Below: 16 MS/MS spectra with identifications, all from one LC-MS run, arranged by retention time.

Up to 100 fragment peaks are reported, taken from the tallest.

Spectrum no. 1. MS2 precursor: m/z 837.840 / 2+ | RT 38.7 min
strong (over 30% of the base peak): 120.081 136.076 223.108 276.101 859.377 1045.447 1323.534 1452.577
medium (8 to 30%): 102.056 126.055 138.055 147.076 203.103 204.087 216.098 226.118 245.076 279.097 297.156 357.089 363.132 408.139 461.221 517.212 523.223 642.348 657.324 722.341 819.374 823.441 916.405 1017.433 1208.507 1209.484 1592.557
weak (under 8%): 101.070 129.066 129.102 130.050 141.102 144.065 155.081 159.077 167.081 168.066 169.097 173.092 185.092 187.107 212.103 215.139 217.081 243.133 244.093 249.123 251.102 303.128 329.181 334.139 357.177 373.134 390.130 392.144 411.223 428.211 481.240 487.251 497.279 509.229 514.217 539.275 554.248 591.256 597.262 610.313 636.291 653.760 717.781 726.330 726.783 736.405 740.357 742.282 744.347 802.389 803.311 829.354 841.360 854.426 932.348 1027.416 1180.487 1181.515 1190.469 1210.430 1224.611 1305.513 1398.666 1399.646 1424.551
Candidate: IEREESDGEYDEFG
Assignment confidence: 99%
Ion assignments:
120.08  Imm-F
1045.45  b_9
1323.53  b_11
223.11  y_2
1452.58  b_12
859.38  b_7
136.08  Imm-Y
279.10  int YD
245.08  int DE
1208.51  b_10
102.06  Imm-E
657.32  b_5
916.41  b_8
408.14  int EYD
523.22  b_9++
215.14  a_2
744.35  b_6
217.08  int ES
1027.42  b_9-H2O
334.14  y_3-H2O
243.13  b_2
717.78  b_12-H2O++
726.78  b_12++
251.10  int YD-CO
1305.51  b_11-H2O
514.22  b_9-H2O++
390.13  int EYD-H2O
392.14  int DEF
726.33  b_6-H2O
841.36  b_7-H2O
653.76  b_11-NH3++

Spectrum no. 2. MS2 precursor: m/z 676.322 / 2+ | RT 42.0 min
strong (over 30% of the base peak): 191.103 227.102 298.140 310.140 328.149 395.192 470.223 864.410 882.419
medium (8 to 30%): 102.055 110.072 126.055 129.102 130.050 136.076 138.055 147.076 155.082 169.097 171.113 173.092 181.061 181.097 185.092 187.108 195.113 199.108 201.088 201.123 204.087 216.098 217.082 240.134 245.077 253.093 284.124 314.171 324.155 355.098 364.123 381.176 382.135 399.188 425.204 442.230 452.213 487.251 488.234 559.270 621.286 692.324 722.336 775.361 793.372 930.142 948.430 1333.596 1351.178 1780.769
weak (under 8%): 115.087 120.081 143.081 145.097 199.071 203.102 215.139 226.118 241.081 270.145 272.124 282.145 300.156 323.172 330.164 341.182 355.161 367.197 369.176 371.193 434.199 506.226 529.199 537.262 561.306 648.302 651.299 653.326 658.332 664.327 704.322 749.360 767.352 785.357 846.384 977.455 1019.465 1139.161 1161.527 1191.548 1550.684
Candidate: AAPTEPPEAPEATA
Assignment confidence: 99%
Ion assignments:
882.42  y_9
310.14  int PTE-H2O
864.41  b_9
298.14  int PEA
470.22  b_5
328.15  int PTE
191.10  y_2
395.19  int PPEA
488.23  y_5
452.21  b_5-H2O
399.19  int APTE
793.37  b_8
173.09  y_2-H2O
621.29  int PPEAPE
324.16  int EPP
240.13  b_3
775.36  b_8-H2O
102.06  Imm-E
559.27  y_6
442.23  a_5
425.20  int PTEP
1191.55  y_12-H2O
270.15  int APT
767.35  y_8-H2O
664.33  b_7
323.17  b_4-H2O
651.30  int PTEPPE
341.18  b_4
143.08  b_2
115.09  a_2
369.18  int APEA
1161.53  b_12

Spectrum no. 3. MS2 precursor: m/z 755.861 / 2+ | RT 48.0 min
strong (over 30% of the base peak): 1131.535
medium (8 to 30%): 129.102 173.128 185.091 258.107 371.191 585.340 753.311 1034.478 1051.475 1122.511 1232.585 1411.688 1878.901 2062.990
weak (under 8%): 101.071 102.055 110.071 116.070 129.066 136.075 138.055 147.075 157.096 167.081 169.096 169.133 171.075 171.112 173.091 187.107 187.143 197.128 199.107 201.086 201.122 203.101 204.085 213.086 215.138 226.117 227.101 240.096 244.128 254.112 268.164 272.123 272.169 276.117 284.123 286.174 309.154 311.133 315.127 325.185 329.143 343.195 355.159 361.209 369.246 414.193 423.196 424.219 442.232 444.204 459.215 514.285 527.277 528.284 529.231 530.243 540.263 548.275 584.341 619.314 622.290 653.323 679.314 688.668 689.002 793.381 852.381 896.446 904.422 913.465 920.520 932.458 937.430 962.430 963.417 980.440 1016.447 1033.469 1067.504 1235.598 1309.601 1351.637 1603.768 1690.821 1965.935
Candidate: SSTIAAQVHDGPQEA
Assignment confidence: 99%
Ion assignments:
258.11  b_3-H2O
1122.51  y_11
1051.48  y_10
753.31  y_7
371.19  b_4-H2O
852.38  y_8
201.09  y_2-H2O
276.12  b_3
1033.47  y_10-H2O
355.16  int PQE
268.16  int TIA-H2O
962.43  y_9-H2O
147.08  a_2
442.23  b_5-H2O
101.07  Imm-Q
963.42  y_9-NH3
980.44  y_9
110.07  Imm-H
329.14  y_3-H2O
444.20  y_4
1235.60  y_12
102.06  Imm-E
286.17  int TIA
1067.50  b_11

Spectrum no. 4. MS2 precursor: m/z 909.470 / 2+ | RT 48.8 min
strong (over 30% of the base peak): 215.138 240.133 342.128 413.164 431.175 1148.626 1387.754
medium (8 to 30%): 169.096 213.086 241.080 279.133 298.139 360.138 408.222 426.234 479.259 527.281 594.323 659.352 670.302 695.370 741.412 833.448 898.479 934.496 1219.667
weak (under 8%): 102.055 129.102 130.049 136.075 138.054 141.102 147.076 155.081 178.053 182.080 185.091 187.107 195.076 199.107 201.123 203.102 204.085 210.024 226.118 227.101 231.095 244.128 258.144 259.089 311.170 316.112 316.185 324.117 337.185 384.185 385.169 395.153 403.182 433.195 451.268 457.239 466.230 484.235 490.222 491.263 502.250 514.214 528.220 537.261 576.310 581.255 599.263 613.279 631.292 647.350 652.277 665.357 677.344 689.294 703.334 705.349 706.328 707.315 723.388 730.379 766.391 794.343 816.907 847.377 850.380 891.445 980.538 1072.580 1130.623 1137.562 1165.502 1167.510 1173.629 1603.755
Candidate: [+42.0106]-SETAPAAPAAPAPAEKTPV
Assignment confidence: 99%
Ion assignments:
342.13  b_3-H2O
413.16  b_4-H2O
1148.63  y_12
1387.75  y_15
215.14  y_2
240.13  int APA
431.18  b_4
360.14  b_3
169.10  int AP
741.41  y_7
408.22  int PAAPA
426.23  int PAEK
479.26  int PAAPAA
527.28  int PAEKT
594.32  int PAPAEK
241.08  b_2-H2O
670.30  b_7
298.14  int PAE
1219.67  y_13
466.23  int PAPAE
258.14  int EK
599.26  b_6
311.17  int APAA
980.54  y_10
337.19  int PAAP
316.19  y_3
259.09  b_2
403.18  a_4
130.05  b_1
141.10  int AP-CO
1130.62  y_12-H2O
102.06  a_1
199.11  int TP
581.26  b_6-H2O
231.10  a_2

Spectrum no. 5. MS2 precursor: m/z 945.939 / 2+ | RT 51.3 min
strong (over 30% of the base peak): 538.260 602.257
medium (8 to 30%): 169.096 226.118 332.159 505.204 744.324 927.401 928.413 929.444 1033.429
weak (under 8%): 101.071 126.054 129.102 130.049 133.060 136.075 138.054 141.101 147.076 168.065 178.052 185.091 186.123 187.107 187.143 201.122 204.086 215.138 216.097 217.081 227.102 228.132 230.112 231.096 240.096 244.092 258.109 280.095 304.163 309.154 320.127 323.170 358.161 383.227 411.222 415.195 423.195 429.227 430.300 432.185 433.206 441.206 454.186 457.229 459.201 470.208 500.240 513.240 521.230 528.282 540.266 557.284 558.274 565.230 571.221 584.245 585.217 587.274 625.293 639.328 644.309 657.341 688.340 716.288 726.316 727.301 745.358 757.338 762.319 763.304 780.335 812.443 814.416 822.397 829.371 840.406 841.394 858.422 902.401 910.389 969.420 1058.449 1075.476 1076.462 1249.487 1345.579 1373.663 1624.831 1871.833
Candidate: TIPAYPAGSPGYNPPQM[+15.9949]N
Assignment confidence: 90%
Ion assignments:
602.26  y_5
538.26  y_5-CH4SO
332.16  int PAY
1033.43  y_9
505.20  y_4
226.12  int PAG
280.10  y_2
432.19  int PGYN
528.28  b_5-H2O
1345.58  y_13
323.17  int PPQ
216.10  y_2-CH4SO
470.21  int PPQM[+15.9949]
215.14  b_2
187.14  a_2
101.07  Imm-Q
136.08  Imm-Y
441.21  y_4-CH4SO
383.23  b_4
309.15  int NPP
133.06  y_1

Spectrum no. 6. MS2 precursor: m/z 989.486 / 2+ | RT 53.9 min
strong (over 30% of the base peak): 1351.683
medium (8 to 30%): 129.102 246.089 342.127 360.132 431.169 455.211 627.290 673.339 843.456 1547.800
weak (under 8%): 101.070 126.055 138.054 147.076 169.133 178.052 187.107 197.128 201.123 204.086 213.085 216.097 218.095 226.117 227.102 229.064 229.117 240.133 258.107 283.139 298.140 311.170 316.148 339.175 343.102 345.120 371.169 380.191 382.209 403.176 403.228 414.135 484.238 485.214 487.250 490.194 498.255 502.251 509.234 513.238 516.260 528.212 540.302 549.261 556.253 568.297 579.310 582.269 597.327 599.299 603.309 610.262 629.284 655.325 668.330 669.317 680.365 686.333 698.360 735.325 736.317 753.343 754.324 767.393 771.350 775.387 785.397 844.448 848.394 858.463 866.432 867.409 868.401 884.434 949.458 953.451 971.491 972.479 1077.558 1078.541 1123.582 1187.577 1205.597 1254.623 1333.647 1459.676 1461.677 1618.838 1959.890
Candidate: NMNAPVPPANEPETLKQQ
Assignment confidence: 90%
Ion assignments:
1351.68  y_12
431.17  b_4
246.09  b_2
360.13  b_3
1547.80  y_14
627.29  b_6
843.46  y_7
403.23  y_3
509.23  int PPANE
610.26  b_6-NH3
258.11  y_2-NH3
218.10  a_2
169.13  int PV-CO
1254.62  y_11
403.18  a_4
197.13  int PV
283.14  int NAP
1618.84  y_15
227.10  int EP
101.07  Imm-Q
380.19  int PPAN
343.10  b_3-NH3
229.06  b_2-NH3
382.21  int NAPV
147.08  y_1

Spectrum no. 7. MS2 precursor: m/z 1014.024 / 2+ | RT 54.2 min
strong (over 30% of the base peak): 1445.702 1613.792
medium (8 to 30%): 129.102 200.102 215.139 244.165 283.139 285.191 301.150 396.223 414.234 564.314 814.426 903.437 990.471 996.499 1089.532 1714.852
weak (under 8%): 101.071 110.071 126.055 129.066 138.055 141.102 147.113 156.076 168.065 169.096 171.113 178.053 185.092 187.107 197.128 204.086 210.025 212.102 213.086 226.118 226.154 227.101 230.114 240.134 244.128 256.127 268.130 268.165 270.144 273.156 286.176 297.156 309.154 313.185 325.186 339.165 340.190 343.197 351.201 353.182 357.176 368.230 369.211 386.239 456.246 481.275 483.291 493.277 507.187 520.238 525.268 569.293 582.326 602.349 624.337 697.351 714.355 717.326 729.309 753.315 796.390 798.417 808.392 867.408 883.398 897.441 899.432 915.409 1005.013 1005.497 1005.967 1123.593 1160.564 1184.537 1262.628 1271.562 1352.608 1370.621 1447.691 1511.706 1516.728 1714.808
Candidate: AGALTPAPSTAVSGEDASTVPK
Assignment confidence: 90%
Ion assignments:
1613.79  y_17
1445.70  y_15
244.17  y_2
990.47  y_10
396.22  b_5-H2O
1714.85  y_18
414.23  b_5
200.10  b_3
1089.53  y_11
903.44  y_9
285.19  a_4
129.10  y_1-H2O
564.31  b_7-H2O
215.14  int LT
582.33  b_7
256.13  int APS
1160.56  y_12
169.10  int PA
268.17  int ALT-H2O
313.19  b_4
357.18  int APST
226.15  y_2-H2O
386.24  a_5
1516.73  y_16
1005.50  p-NH3++
286.18  int ALT
456.25  int PSTAV
1005.01  p-H2O++
525.27  int PAPSTA
270.14  int TPA
185.09  int PS
244.13  int VSG
602.35  y_6
343.20  int GALT
141.10  int PA-CO
147.11  y_1
197.13  int VP
493.28  b_6-H2O
714.36  y_15-H2O++
353.18  int PAPS
187.11  int VS
226.12  int VSG-H2O
129.07  b_2
101.07  a_2
171.11  int AV

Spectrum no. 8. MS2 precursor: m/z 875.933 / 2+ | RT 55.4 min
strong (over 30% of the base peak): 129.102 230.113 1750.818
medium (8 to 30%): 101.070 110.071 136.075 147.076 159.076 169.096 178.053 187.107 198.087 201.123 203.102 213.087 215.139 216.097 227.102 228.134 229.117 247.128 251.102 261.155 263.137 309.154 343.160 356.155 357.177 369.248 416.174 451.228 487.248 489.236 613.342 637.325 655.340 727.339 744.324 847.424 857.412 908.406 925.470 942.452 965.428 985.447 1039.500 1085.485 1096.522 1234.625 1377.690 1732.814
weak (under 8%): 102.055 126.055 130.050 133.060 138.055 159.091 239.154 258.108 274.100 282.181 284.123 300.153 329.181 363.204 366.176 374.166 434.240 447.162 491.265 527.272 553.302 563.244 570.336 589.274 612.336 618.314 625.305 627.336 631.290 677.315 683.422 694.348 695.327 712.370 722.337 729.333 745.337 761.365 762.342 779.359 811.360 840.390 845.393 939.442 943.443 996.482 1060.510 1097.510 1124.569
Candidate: SASQPALGPPPAASNSADL
Assignment confidence: 90%
Ion assignments:
159.08  b_2
1039.50  y_11
1096.52  y_12
655.34  b_7
356.16  b_4-H2O
1377.69  y_15
101.07  Imm-Q
229.12  y_2-H2O
942.45  y_10
247.13  y_2
637.33  b_7-H2O
300.15  y_3-H2O
677.32  y_7
694.35  b_8-H2O
374.17  b_4
712.37  b_8
845.39  y_9
695.33  b_8-NH3

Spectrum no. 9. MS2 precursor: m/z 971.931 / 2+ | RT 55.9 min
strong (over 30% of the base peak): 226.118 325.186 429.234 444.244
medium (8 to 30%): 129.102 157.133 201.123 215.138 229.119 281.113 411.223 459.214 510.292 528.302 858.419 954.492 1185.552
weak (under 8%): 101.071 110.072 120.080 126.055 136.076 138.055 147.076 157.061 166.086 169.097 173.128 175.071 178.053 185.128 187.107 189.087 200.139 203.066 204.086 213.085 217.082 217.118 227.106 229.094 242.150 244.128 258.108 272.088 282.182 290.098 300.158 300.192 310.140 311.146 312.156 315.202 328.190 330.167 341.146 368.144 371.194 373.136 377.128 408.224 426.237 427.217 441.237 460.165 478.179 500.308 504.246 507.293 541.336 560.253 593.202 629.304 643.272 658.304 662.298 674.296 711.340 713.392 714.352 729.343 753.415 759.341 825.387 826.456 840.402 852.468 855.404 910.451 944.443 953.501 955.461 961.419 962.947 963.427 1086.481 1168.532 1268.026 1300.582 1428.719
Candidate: AIDDKDTVNNVDTSSSDF
Assignment confidence: 90%
Ion assignments:
281.11  y_2
157.13  a_2
858.42  b_8
185.13  b_2
166.09  y_1
658.30  b_6
840.40  b_8-H2O
120.08  Imm-F
368.14  y_3
300.16  b_3

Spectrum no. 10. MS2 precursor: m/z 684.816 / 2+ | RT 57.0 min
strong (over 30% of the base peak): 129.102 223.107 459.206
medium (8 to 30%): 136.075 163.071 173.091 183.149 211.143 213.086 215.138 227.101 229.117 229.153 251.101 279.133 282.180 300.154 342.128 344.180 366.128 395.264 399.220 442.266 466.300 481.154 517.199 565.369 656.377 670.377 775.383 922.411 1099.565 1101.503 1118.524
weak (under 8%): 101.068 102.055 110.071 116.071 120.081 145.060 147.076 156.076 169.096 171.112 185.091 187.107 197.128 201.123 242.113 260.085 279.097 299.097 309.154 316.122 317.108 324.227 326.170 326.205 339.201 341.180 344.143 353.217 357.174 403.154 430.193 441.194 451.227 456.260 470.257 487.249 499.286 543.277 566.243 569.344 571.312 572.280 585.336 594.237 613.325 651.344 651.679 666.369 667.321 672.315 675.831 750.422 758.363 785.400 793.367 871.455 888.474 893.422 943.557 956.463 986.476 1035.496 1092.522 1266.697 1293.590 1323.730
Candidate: SYDDLKAELGNSG
Assignment confidence: 99%
Ion assignments:
223.11  a_2
163.07  y_2
251.10  b_2
136.08  Imm-Y
300.15  int ELG
1118.52  y_11
922.41  b_8
1101.50  y_11-NH3
481.15  b_4
775.38  y_8
442.27  int LKAE
366.13  b_3
793.37  b_7
1035.50  b_9
594.24  b_5
1293.59  b_12
145.06  y_2-H2O
758.36  y_8-NH3
260.09  y_3-NH3
316.12  y_4-H2O
1092.52  b_10
102.06  Imm-E
317.11  y_4-NH3
986.48  y_10-NH3
566.24  a_5
888.47  y_9
871.46  y_9-NH3
344.14  int DDL
430.19  y_5-NH3

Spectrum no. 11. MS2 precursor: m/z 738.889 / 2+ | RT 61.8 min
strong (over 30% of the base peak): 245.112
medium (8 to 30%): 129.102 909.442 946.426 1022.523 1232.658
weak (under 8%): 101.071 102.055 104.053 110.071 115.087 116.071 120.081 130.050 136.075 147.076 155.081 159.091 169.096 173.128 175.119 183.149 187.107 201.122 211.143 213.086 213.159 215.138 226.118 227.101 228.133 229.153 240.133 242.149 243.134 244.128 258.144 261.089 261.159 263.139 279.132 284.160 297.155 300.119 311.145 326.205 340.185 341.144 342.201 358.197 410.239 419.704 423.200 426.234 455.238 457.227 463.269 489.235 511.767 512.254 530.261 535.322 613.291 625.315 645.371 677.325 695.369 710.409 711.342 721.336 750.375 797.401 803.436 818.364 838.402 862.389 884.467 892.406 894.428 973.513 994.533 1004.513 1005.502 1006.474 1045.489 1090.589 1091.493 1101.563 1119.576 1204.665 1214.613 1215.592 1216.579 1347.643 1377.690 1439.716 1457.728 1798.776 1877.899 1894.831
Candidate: KGSPDQPQALPLPE
Assignment confidence: 90%
Ion assignments:
245.11  y_2
1232.66  b_12
1022.52  b_10
909.44  b_9
183.15  int LP-CO
1119.58  b_11
211.14  int LP
613.29  b_6
1204.67  a_12
1005.50  b_10-NH3
226.12  int QP
227.10  y_2-H2O
101.07  Imm-Q
340.19  y_3-H2O
994.53  a_10
213.09  int PD
169.10  b_2-NH3
102.06  Imm-E
297.16  int PQA
838.40  b_8
1004.51  b_10-H2O
410.24  int PQAL
419.70  b_8++
130.05  y_1-H2O
300.12  int SPD
511.77  b_10++
892.41  b_9-NH3
341.14  int PDQ
358.20  y_3
1101.56  b_11-H2O

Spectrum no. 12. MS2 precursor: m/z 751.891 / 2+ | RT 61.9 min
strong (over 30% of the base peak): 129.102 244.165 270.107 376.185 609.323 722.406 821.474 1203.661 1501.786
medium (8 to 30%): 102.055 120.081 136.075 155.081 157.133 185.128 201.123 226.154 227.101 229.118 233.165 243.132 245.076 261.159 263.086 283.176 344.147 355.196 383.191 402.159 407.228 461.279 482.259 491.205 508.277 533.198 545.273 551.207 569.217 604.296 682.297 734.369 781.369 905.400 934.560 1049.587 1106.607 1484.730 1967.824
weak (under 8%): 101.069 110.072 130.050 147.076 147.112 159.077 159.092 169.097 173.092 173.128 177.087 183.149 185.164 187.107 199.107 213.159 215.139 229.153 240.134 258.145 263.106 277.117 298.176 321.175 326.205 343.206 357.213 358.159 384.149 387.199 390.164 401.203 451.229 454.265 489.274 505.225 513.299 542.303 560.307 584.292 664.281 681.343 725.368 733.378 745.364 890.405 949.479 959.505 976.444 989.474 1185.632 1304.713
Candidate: [-17.0265]-QSTPGDIVITTYPK
Assignment confidence: 99%
Ion assignments:
270.11  int PGD
1203.66  y_11
821.47  y_7
244.17  y_2
722.41  y_6
129.10  y_1-H2O
609.32  y_5
383.19  int PGDI
934.56  y_8
1106.61  y_10
407.23  y_3
682.30  b_7
569.22  b_6
482.26  int PGDIV
1049.59  y_9
136.08  Imm-Y
781.37  b_8
508.28  y_4
226.15  y_2-H2O
551.21  b_6-H2O
147.11  y_1
1304.71  y_12

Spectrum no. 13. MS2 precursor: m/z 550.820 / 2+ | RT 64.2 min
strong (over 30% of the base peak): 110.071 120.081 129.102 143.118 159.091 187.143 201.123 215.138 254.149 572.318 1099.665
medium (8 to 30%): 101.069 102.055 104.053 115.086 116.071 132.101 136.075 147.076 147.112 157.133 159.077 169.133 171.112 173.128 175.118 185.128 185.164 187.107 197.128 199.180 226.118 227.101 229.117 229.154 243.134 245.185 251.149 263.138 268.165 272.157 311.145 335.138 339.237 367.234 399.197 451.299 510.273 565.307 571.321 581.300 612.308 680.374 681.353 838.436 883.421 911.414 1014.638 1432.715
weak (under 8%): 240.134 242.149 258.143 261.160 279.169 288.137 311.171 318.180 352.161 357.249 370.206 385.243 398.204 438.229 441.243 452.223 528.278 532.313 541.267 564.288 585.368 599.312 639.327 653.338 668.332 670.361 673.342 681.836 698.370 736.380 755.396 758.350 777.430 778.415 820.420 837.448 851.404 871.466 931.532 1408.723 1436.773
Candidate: AVAQAGTVGTLL
Assignment confidence: 90%
Ion assignments:
143.12  a_2
171.11  b_2
132.10  y_1
571.32  a_7
245.19  y_2
838.44  b_10-H2O
581.30  b_7-H2O
681.35  b_8-NH3
680.37  b_8-H2O
242.15  b_3
441.24  b_5
599.31  b_7
370.21  b_4
755.40  b_9
385.24  y_4-H2O

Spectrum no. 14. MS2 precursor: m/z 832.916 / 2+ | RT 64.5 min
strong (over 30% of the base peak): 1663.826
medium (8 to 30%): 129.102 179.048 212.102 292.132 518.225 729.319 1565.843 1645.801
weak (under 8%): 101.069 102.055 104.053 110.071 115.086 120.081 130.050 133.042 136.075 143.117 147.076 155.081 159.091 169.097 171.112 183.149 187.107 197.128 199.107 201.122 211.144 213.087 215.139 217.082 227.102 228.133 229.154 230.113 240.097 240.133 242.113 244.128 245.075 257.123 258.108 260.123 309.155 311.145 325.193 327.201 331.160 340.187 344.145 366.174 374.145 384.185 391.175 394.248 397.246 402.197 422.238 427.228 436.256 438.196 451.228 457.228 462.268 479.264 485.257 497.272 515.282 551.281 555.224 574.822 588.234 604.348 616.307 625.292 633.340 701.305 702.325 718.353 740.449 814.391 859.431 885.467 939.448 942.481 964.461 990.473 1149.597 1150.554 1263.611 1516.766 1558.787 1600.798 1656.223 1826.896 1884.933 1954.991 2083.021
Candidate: STAAALPNPIPNPEIC[+57.0215]
Assignment confidence: 99%
Ion assignments:
179.05  y_1
729.32  y_6
292.13  y_2
518.23  y_4
384.19  b_5-H2O
1150.55  y_10
402.20  b_5
102.06  Imm-E
515.28  b_6
331.16  b_4
497.27  b_6-H2O
242.11  b_3-H2O
133.04  Imm-C(cam)
260.12  b_3
939.45  y_8

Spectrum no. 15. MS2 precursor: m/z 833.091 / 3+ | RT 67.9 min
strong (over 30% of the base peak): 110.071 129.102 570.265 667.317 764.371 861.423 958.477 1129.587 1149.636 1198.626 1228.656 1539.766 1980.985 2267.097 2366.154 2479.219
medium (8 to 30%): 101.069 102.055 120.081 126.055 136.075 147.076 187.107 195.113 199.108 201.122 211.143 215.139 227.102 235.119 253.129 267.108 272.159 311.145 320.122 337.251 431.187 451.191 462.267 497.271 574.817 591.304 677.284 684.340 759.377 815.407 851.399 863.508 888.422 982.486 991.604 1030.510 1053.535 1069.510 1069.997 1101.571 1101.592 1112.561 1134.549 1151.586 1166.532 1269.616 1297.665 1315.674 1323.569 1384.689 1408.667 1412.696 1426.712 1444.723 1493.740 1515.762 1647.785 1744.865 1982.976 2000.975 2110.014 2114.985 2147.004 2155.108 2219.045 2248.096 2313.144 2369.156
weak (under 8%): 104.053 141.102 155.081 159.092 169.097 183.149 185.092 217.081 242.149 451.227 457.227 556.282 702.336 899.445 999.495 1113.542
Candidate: KTIETRDGEVVSEATQQQHEVL
Assignment confidence: 99%
Ion assignments:
2267.10  b_20
1129.59  b_10
1228.66  b_11
110.07  Imm-H
2366.15  b_21
2369.16  y_21
1315.67  b_12
1426.71  b_13-H2O
1030.51  b_9
1515.76  b_14
1444.72  b_13
982.49  y_8
1297.67  b_12-H2O
1982.98  b_18-H2O
1053.54  y_9
1101.59  a_10
2000.98  b_18
1112.56  b_10-NH3
1744.87  b_16
101.07  Imm-Q
1069.51  b_19++
1134.55  y_20++
497.27  y_4
102.06  Imm-E
1269.62  y_11
556.28  b_10-H2O++

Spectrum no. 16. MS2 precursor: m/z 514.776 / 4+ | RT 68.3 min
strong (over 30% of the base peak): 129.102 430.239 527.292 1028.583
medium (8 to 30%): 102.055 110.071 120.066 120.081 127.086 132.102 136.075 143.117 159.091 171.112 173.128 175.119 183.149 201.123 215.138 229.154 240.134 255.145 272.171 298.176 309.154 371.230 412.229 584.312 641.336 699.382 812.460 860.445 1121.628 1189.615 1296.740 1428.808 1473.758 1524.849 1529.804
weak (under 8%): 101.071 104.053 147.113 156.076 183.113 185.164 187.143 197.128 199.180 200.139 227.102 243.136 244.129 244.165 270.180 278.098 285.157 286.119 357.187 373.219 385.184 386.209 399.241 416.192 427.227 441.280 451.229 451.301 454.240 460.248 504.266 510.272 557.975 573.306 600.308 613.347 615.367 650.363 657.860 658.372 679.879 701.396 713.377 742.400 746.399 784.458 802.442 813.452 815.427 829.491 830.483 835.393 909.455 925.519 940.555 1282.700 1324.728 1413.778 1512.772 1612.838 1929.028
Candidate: KAMIEKLEKEGSAGGPGTPR
Assignment confidence: 99%
Ion assignments:
527.29  y_5
430.24  y_4
641.34  y_7
102.06  Imm-E
1529.80  b_15
584.31  y_6
255.15  y_2-NH3
272.17  y_2
175.12  y_1
699.38  b_13-H2O++
412.23  y_4-H2O
371.23  int IEK
200.14  b_2
104.05  Imm-M
373.22  y_3
573.31  b_5
183.11  b_2-NH3
925.52  b_8-H2O
510.27  p-H2O++++
1512.77  b_15-NH3
701.40  b_6
1612.84  y_16
742.40  y_15++

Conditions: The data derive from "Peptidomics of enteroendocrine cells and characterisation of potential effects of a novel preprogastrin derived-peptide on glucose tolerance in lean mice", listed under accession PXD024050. The origin of the sample is Mus musculus. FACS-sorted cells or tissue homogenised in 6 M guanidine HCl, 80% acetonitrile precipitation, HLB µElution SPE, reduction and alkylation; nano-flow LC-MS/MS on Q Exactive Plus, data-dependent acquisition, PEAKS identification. Sample preparation did not include digestion with a protease.